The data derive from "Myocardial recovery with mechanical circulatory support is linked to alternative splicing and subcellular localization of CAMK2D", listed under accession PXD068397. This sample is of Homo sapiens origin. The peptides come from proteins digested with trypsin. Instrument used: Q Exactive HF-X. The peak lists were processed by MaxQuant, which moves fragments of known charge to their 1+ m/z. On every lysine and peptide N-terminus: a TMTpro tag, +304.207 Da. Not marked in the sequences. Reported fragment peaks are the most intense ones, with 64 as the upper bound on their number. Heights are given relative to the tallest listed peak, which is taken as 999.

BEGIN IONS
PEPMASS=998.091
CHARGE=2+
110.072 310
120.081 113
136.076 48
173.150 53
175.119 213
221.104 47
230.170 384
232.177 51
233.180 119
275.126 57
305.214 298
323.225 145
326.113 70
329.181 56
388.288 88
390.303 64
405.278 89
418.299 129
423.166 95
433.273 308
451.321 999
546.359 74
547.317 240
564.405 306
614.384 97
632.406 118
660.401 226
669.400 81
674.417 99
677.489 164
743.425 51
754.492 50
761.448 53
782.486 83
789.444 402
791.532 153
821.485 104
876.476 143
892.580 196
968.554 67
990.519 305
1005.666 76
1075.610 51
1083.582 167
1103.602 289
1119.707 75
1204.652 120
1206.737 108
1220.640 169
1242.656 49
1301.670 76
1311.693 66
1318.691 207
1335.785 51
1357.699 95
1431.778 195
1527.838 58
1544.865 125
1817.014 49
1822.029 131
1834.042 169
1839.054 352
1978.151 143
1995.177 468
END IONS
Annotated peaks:
451.321  y1 +K
564.405  y2 +I
677.489  y3 +L
791.532  y4 +N
892.580  y5 +T
1005.666  y6 +L
1119.707  y7 +N
1206.737  y8 +S
1335.785  y9 +E
433.273  b1 +Q
547.317  b2 +N
660.401  b3 +L
789.444  b4 +E
876.476  b5 +S
990.519  b6 +N
1103.602  b7 +L
1204.652  b8 +T
1318.691  b9 +N
1431.778  b10 +L
1544.865  b11 +I
1301.670  b9-NH3
1527.838  b11-NH3
405.278  a1
632.406  a3
761.448  a4
1075.610  a7
1995.177  precursor
329.181  NLT internal
305.214  cleaved tag
Putative peptide: QNLESNLTNLIK [99%]
Molecular formula: C75[13C]14H153N19[15N]4O27; Matched intensity: 59%; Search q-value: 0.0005; Protein match: E3 ubiquitin-protein ligase Midline-1 (MID1, O15344); Location: 221-232; Taxon: Homo sapiens; Residues the ladder does not order: none